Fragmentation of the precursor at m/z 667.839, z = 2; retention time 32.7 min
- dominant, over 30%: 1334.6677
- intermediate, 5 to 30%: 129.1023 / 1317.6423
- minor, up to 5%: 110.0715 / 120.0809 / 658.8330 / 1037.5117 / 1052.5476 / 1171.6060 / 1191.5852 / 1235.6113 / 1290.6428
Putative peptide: RSYVTTSTRTY
Match probability: 60%
Not ruled out: other (40%)
Assignments:
precursor: 1334.6677
b9: 1052.5476
precursor-18(2+): 658.8330

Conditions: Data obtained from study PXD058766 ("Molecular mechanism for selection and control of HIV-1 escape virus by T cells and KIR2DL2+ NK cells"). Species listed for the study: Homo sapiens and Human immunodeficiency virus 1. Sample conditions: strain: CD4.221-C*12:02; material: B lymphoblastoid cells; treatment: HIV-1 NL4-3 PolV472A infection; genotype: virus Pol V472A mutant; time: 3 days post infection; extract: HLA class I peptides (W6/32 immunoprecipitation); fraction: even fraction pool. Enzyme field: none; sample not digested. The mass spectrometer was Q Exactive HF.